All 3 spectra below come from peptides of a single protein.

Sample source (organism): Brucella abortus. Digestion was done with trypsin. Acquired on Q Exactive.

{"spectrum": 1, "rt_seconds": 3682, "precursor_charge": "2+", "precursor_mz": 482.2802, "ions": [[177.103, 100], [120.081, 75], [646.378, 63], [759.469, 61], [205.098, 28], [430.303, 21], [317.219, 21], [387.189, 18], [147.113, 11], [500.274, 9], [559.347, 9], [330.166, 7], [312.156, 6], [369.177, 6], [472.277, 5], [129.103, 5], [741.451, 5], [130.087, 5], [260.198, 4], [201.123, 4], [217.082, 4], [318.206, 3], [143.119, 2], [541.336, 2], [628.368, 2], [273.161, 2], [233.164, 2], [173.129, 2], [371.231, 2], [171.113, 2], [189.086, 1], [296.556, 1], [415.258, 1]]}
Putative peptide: GFLSEIGIK - high, 99%
Fragment assignments:
m/z 120.081: F immonium
m/z 129.103: y1-H2O
m/z 130.087: y1-NH3
m/z 143.119: internal-IG-CO
m/z 147.113: y1
m/z 171.113: internal-IG
m/z 173.129: internal-LS-CO
m/z 177.103: a2
m/z 189.086: internal-SE-CO
m/z 201.123: internal-LS
m/z 205.098: b2
m/z 217.082: internal-SE
m/z 260.198: y2
m/z 312.156: internal-LSE-H2O
m/z 317.219: y3
m/z 330.166: internal-LSE
m/z 371.231: y7-H2O^2
m/z 387.189: internal-SEIG
m/z 430.303: y4
m/z 541.336: y5-H2O
m/z 559.347: y5
m/z 628.368: y6-H2O
m/z 646.378: y6
m/z 741.451: y7-H2O
m/z 759.469: y7

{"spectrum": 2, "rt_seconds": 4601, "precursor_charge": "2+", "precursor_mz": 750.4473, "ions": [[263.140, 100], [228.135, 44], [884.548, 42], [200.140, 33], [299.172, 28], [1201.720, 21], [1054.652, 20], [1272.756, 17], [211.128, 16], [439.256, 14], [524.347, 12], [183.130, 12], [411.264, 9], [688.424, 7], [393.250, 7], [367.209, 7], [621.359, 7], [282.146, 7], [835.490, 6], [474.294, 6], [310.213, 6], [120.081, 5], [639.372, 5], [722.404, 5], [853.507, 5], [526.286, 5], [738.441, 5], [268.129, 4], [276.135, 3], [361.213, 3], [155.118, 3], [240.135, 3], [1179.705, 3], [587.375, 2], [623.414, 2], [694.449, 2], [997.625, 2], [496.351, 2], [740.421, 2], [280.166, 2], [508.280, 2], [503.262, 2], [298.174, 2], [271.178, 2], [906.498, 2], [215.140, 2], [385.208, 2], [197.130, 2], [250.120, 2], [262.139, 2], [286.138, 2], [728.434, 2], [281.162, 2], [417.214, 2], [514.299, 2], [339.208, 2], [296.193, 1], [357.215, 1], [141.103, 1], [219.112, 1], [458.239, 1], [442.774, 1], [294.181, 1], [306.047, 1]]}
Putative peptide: NLAFGLPVTLLVDK - high, 99%
Fragment assignments:
m/z 120.081: F immonium
m/z 197.130: internal-PV
m/z 200.140: a2
m/z 215.140: internal-TL
m/z 219.112: internal-AF
m/z 228.135: b2
m/z 262.139: y2
m/z 271.178: a3
m/z 276.135: internal-AFG
m/z 280.166: internal-PVT-H2O
m/z 281.162: b3-H2O
m/z 282.146: b3-NH3
m/z 298.174: internal-PVT
m/z 299.172: b3
m/z 310.213: internal-LPV
m/z 361.213: y3
m/z 442.774: y8^2
m/z 474.294: y4
m/z 503.262: b5
m/z 524.347: internal-PVTLL
m/z 587.375: y5
m/z 623.414: internal-PVTLLV
m/z 688.424: y6
m/z 884.548: y8
m/z 997.625: y9
m/z 1054.652: y10
m/z 1201.720: y11
m/z 1272.756: y12

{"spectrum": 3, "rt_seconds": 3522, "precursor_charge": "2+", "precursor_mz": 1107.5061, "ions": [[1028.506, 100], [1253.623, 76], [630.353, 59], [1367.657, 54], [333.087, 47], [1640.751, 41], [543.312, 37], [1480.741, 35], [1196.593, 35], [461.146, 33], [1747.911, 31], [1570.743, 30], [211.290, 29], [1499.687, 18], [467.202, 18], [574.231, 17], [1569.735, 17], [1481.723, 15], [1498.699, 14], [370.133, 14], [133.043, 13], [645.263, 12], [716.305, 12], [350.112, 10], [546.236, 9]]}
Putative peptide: DGC(+57.02)QIAAMNGPAPWDSPDAIK - high, 99%
Fragment assignments:
m/z 133.043: C(cam) immonium
m/z 333.087: b3
m/z 461.146: b4
m/z 543.312: y5
m/z 546.236: a5
m/z 574.231: b5
m/z 630.353: y6
m/z 645.263: b6
m/z 716.305: b7
m/z 1028.506: y9
m/z 1196.593: y11
m/z 1253.623: y12
m/z 1367.657: y13
m/z 1498.699: y14
m/z 1569.735: y15
m/z 1570.743: y15 13C

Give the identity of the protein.
Thiol:disulfide interchange protein, hypothetical (BruAb1_1956, Q57AS4).

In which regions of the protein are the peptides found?
GFLSEIGIK (168-176), NLAFGLPVTLLVDK (196-209), DGCQIAAMNGPAPWDSPDAIK (210-230).

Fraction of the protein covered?
The protein has 238 residues and they cover 44 of them (18%).